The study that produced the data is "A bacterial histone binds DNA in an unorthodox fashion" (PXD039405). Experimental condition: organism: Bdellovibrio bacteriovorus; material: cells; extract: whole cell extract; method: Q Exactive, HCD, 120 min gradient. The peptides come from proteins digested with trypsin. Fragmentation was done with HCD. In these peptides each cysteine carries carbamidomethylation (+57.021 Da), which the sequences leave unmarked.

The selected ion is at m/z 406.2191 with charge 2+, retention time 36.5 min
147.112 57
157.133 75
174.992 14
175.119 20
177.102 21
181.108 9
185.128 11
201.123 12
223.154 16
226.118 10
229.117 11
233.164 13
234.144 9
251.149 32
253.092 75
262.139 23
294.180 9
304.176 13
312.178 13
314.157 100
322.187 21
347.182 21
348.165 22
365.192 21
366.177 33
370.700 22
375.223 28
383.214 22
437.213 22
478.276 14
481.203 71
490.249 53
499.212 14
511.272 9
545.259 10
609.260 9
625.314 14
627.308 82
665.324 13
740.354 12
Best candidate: ALHDLDK, probability 0.99
Mods: none
Molecular formula: C35H58N10O12
Monoisotopic mass: 810.4236 Da
Mass error: +0.1 ppm
Explained intensity: 73%
Backbone bonds with an ion: 6 of 6
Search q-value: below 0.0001
Protein: Chemotaxis protein (B9G79_06200, A0A1Z3N6W1)
Residues: 462-468
Protein's organism: Bdellovibrio bacteriovorus
Order taken from the database: none
Fragment assignments:
147.112 → y1
157.133 → a2
185.128 → b2
201.123 → int. DL-CO
223.154 → int. LH-CO
229.117 → int. DL
251.149 → int. LH
253.092 → int. HD
262.139 → y2
304.176 → b3-H2O
314.157 → y5(2+)
322.187 → b3
366.177 → int. LHD
370.700 → y6(2+)
375.223 → y3
437.213 → b4
481.203 → int. HDLD
490.249 → y4
627.308 → y5
665.324 → b6